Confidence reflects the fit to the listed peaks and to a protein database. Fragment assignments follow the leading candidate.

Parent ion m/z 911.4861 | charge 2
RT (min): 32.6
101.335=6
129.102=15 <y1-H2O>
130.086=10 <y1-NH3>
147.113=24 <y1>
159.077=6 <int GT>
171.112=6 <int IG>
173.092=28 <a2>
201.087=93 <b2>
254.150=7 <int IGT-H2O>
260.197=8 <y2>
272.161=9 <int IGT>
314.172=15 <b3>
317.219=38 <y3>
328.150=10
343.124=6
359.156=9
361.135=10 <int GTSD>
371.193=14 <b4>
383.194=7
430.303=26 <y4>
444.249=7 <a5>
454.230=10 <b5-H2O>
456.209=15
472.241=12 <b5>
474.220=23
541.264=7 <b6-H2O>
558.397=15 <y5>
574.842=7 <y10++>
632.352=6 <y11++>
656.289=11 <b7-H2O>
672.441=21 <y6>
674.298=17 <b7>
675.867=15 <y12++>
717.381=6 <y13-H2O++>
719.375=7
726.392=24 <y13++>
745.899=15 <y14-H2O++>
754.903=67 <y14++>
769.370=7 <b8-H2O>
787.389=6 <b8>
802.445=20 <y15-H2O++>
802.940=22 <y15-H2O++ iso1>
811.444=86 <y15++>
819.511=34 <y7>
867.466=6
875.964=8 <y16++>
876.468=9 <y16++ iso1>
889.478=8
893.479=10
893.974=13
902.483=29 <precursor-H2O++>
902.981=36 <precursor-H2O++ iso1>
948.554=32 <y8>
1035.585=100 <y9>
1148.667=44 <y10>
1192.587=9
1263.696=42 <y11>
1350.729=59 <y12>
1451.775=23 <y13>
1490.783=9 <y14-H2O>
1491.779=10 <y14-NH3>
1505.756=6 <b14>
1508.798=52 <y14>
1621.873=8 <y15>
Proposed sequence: AEIGTSDLSEFNKLGLK (prob. 99%)
PTMs: none | Chemical formula: C80H132N20O28 | Calculated mass: 1820.9520 Da | Bond coverage: 16 of 16 | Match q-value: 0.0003 | Protein match: Dipeptidyl-peptidase IV (Celly_3275, F0RF75) | Residues: 426-442 | Taxon: Cellulophaga lytica | Order not fixed by the main ion series: none

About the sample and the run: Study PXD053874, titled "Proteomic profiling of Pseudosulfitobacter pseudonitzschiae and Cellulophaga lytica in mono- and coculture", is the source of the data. Organisms in this study: Cellulophaga lytica and Pseudosulfitobacter pseudonitzschiae. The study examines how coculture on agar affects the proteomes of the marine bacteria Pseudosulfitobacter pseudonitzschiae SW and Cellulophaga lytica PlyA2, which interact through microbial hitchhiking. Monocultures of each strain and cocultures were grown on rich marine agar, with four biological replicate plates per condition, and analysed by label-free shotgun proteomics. The digestion used trypsin. Fragmentation by HCD; spectra measured on Orbitrap Exploris 480.